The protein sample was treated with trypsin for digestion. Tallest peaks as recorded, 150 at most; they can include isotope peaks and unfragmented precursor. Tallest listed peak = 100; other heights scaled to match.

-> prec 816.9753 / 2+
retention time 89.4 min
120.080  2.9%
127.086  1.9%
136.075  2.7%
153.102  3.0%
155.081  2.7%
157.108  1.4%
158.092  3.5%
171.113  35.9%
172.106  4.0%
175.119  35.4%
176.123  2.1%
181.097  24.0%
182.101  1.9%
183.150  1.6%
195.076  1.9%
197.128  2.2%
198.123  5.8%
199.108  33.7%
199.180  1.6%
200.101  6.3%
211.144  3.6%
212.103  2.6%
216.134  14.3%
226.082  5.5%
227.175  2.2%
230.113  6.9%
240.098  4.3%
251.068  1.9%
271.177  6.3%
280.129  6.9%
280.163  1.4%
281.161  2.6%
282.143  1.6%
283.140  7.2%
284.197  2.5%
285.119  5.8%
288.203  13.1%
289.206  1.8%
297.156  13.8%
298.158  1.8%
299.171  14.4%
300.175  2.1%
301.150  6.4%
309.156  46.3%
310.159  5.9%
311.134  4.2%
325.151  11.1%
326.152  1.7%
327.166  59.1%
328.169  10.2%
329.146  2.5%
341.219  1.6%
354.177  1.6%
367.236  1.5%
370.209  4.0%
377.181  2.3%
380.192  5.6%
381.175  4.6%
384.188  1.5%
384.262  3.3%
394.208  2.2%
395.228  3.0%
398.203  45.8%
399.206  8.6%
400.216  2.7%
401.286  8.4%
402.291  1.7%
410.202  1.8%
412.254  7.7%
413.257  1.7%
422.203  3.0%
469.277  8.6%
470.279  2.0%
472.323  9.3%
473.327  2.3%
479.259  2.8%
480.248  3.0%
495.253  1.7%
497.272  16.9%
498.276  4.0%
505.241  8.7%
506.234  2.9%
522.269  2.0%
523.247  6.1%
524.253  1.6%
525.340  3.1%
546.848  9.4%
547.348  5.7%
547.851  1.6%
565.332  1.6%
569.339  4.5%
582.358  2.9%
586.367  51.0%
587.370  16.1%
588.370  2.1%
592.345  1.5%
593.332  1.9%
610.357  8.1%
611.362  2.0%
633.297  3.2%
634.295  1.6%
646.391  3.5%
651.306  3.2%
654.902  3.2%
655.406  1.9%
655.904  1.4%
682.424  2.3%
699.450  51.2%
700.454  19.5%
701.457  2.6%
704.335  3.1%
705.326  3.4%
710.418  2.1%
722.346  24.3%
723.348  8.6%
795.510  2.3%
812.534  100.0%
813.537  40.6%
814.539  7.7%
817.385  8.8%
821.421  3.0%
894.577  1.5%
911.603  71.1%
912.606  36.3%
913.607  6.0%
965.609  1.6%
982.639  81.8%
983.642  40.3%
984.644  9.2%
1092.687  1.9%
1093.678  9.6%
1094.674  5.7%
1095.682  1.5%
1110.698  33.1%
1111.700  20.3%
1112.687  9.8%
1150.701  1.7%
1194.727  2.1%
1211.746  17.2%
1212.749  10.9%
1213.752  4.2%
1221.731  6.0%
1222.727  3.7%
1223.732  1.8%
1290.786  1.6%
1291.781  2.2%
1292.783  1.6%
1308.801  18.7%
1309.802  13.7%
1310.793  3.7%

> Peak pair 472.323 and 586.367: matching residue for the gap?
Between the peaks lies a gap of 114.044, matching asparagine (N), for which the residue mass is 114.043.

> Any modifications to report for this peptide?
Yes (cyclisation to pyroglutamate on the N-terminus).

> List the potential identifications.
(pyro)-QNVPTQAVLINALLR (0.99)

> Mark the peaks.
812.534 is y7 | 982.639 is y9 | 911.603 is y8 | 327.166 is int. PTQ | 699.450 is y6 | 586.367 is y5 | 309.156 is int. PTQ-18 | 398.203 is int. PTQA | 813.537 is y7 M+1 | 983.642 is y9 M+1 | 912.606 is y8 M+1 | 171.113 is int. AV | 175.119 is y1 | 199.108 is int. PT | 1110.698 is y10 | 722.346 is b7 | 181.097 is int. PT-18 | 1111.700 is y10 M+1 | 700.454 is y6 M+1 | 1308.801 is y12 | 1211.746 is y11 | 497.272 is int. PTQAV | 587.370 is y5 M+1 | 299.171 is int. QAV | 297.156 is a3 | 1309.802 is y12 M+1 | 288.203 is y2 | 325.151 is b3 | 1212.749 is y11 M+1 | 328.169 is int. PTQ M+1 | 1093.678 is y10-17 | 472.323 is y4 | 984.644 is y9 M+2 | 505.241 is b5-18 | 399.206 is int. PTQA M+1 | 723.348 is b7 M+1 | 401.286 is y3 | 610.357 is int. PTQAVL | 814.539 is y7 M+2 | 412.254 is int. QAVL | 283.140 is int. TQA-18 | 230.113 is int. TQ | 301.150 is int. TQA | 200.101 is int. QA | 271.177 is y2-17 | 523.247 is b5 | 913.607 is y8 M+2 | 310.159 is int. PTQ-18 M+1 | 1094.674 is y10-17 M+1 | 226.082 is b2 | 569.339 is y5-17 | 1213.752 is y11 M+2 | 172.106 is int. QA-28 | 498.276 is int. PTQAV M+1 | 158.092 is y1-17 | 646.391 is y12-17(2+) | 705.326 is b7-17 | 384.262 is y3-17 | 651.306 is b6 | 654.902 is y12(2+) | 633.297 is b6-18 | 704.335 is b7-18 | 422.203 is b4 | 821.421 is b8 | 400.216 is int. TQAV | 701.457 is y6 M+2 | 212.103 is int. TQ-18 | 284.197 is int. AVL | 682.424 is y6-17 | 795.510 is y7-17 | 473.327 is y4 M+1 | 197.128 is int. VP | 394.208 is a4 | 1291.781 is y12-17 | 227.175 is int. LI | 1194.727 is y11-17 | 300.175 is int. QAV M+1 | 176.123 is y1 M+1 | 588.370 is y5 M+2 | 611.362 is int. PTQAVL M+1 | 182.101 is int. PT-18 M+1 | 655.406 is y12(2+) M+1 | 298.158 is a3 M+1 | 289.206 is y2 M+1 | 413.257 is int. QAVL M+1 | 326.152 is b3 M+1 | 402.291 is y3 M+1 | 495.253 is a5 | 341.219 is int. LIN | 199.180 is int. LI-28 | 965.609 is y9-17 | 524.253 is b5 M+1 | 1290.786 is y12-18 | 1292.783 is y12-17 M+1 | 634.295 is b6-18 M+1 | 894.577 is y8-17 | 1095.682 is y10-17 M+2 | 157.108 is y1-18 | 655.904 is y12(2+) M+2

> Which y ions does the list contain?
y1, y2, y3, y4, y5, y6, y7, y8, y9, y10, y11 and y12.